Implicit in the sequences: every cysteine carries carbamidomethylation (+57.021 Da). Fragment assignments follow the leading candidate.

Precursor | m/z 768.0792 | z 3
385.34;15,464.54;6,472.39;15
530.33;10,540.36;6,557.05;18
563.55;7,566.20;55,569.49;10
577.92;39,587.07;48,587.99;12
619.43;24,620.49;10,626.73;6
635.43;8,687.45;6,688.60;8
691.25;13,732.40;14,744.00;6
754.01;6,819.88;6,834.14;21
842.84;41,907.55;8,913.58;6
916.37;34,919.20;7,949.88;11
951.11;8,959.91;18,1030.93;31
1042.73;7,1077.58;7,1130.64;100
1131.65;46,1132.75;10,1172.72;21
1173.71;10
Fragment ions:
385.34 → y3 +PIR
472.39 → y4 +S
619.43 → y5 +F
732.40 → y6 +I
1130.64 → y10
566.20 → y10++
1030.93 → y19++
691.25 → b6
530.33 → b10++
1172.72 → b11 +L
587.07 → b11++
635.43 → b12++ +P
842.84 → b16++
916.37 → b17++ +F
959.91 → b18++ +S
557.05 → y10-H2O++
577.92 → b11-H2O++
620.49 → y5 13C
1131.65 → y10 13C
1173.71 → b11 13C
Call: NKYPGMPIGTLPVDSIFSPIR (0.99)
Molecular formula: C106H168N26O29S; Theoretical neutral mass: 2301.2191 Da; Protein match: DNA-directed RNA polymerase subunit alpha (rpoA, A0A0U2WQZ9); Location: 154-174; Protein's organism: Eubacterium limosum; Neutral mass: 2301.216 Da; Order not shown by the fragments: N1-K2, Y3-M6, P7-T10, V13-S15, P19-R21

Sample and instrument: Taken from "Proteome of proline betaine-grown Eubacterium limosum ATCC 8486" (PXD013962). Sample organism: Eubacterium limosum. Experimental condition: strain: ATCC 8486; material: cells; medium: defined medium with 50 mM proline betaine; treatment: growth substrate proline betaine. Proteins were digested with trypsin. Source instrument: Orbitrap Fusion. Low-resolution MS/MS; allow 0.5 m/z on fragment masses.